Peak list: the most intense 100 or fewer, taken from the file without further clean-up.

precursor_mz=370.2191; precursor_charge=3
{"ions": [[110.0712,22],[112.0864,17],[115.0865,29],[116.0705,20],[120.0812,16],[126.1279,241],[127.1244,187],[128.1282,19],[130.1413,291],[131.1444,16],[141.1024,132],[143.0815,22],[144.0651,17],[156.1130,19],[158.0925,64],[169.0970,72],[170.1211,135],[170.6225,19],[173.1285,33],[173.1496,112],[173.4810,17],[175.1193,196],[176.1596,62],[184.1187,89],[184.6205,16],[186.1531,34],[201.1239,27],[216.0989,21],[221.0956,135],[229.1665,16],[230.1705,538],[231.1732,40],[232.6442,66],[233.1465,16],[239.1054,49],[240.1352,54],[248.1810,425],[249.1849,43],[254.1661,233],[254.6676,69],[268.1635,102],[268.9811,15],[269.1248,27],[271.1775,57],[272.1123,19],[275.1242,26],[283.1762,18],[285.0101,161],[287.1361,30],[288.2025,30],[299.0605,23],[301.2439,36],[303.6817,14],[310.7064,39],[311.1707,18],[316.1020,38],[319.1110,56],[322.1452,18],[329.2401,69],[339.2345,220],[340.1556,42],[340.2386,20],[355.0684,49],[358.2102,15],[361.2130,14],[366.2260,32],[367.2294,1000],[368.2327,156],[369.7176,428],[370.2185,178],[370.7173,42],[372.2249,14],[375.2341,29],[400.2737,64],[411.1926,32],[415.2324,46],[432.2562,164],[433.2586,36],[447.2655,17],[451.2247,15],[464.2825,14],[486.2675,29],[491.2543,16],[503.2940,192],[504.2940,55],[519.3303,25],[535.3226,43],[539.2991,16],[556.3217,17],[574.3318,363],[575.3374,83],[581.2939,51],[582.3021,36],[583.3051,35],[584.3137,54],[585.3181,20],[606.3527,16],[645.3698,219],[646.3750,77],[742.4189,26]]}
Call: (+229.16)-HPAAAGSLR
Posterior probability: 0.99
PTMs: a TMT 6/10/11-plex tag on the N-terminus; Intensity explained: 65%; Cleavages seen: 8 of 8; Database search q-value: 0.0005; Protein: Polycystin cation channel PKD1/PKD2 domain-containing protein (CHLRE_13g569550v5, A0A2K3CZJ6); Residues: 984-992; Protein's organism: Chlamydomonas reinhardtii; Measured neutral mass: 1107.635 Da; Residues whose order the peaks leave open: none
Peak assignments: imm H at 110.0712, imm R-NH3 at 112.0864, int(AA-CO) at 115.0865, reporter ion at 126.1279, reporter ion at 127.1244, reporter ion at 128.1282, reporter ion at 130.1413, reporter ion at 131.1444, int(PA-CO) at 141.1024, int(AA) at 143.0815, y1-NH3 at 158.0925, int(PA) at 169.0970, int(SL-CO) at 173.1285, y1 at 175.1193, b1++ at 184.1187, b1++ isotope at 184.6205, int(SL) at 201.1239, int(AGS) at 216.0989, intact tag at 230.1705, intact tag isotope at 231.1732, b2++ at 232.6442, b2++ isotope at 233.1465, int(PAA) at 240.1352, b3++ at 268.1635, y2-NH3 at 271.1775, int(AAGS) at 287.1361, y2 at 288.2025, b4++ at 303.6817, int(PAAA) at 311.1707, a1 at 339.2345, a1 isotope at 340.2386, y3-NH3 at 358.2102, b1 at 367.2294, b1 isotope at 368.2327, parent+++ at 370.2185, y3 at 375.2341, y4-NH3 at 415.2324, y4 at 432.2562, y4 isotope at 433.2586, b2 at 464.2825, y5-NH3 at 486.2675, y5 at 503.2940, y5 isotope at 504.2940, b3 at 535.3226, y6-H2O at 556.3217, y6 at 574.3318, y6 isotope at 575.3374, b4 at 606.3527, y7 at 645.3698, y7 isotope at 646.3750, y8 at 742.4189

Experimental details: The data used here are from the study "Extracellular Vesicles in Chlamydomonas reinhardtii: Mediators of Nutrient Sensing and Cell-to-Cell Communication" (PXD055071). Material from Chlamydomonas reinhardtii was analysed. Experimental condition: material: extracellular vesicles from culture medium. Enzymatic digestion was performed using trypsin. Instrument: Orbitrap Fusion, HCD.